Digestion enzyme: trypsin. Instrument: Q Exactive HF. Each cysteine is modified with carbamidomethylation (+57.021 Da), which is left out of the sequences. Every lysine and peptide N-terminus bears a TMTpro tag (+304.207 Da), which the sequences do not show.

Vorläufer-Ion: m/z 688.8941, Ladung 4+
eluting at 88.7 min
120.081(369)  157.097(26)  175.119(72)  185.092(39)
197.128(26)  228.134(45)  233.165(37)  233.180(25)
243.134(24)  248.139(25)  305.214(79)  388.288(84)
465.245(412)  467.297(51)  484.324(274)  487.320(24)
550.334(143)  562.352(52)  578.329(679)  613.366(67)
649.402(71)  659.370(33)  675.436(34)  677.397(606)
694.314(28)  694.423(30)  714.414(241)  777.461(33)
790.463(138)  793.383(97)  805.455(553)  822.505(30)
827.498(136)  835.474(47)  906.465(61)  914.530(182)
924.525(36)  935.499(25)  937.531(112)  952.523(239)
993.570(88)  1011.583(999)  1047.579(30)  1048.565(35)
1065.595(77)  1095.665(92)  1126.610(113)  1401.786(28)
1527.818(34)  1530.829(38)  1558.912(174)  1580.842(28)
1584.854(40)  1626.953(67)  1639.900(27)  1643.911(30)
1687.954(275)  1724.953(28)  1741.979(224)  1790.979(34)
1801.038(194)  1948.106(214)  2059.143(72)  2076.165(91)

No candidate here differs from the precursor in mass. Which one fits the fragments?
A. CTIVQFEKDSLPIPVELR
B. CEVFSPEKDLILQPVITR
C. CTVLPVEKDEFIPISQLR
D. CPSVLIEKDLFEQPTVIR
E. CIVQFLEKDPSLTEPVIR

E, sequence CIVQFLEKDPSLTEPVIR. Counting the matched b and y ions gives 3 for A, 2 for B, 2 for C, 2 for D and 20 for E.

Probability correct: 99%
Assigned peaks:
m/z 120.08: imm(F)
m/z 157.10: PS-CO internal
m/z 175.12: y1
m/z 185.09: PS internal
m/z 197.13: PV internal
m/z 228.13: VQ internal
m/z 243.13: LE internal
m/z 305.21: intact tag
m/z 465.25: b1
m/z 467.30: y4-NH3
m/z 484.32: y4
m/z 550.33: a2
m/z 562.35: EK internal
m/z 578.33: b2
m/z 613.37: y5
m/z 649.40: a3
m/z 675.44: LEK internal
m/z 677.40: b3
m/z 714.41: y6
m/z 777.46: a4
m/z 790.46: LEKD internal
m/z 805.46: b4
m/z 822.51: FLEK internal
m/z 827.50: y7
m/z 835.47: y12-H2O²⁺
m/z 914.53: y8
m/z 924.53: a5
m/z 935.50: b5-NH3
m/z 952.52: b5
m/z 993.57: y9-H2O
m/z 1011.58: y9
m/z 1126.61: y10
m/z 1558.91: y11
m/z 1626.95: b8
m/z 1687.95: y12
m/z 1724.95: b9-NH3
m/z 1741.98: b9
m/z 1801.04: y13
m/z 1948.11: y14
m/z 2059.14: y15-NH3
m/z 2076.17: y15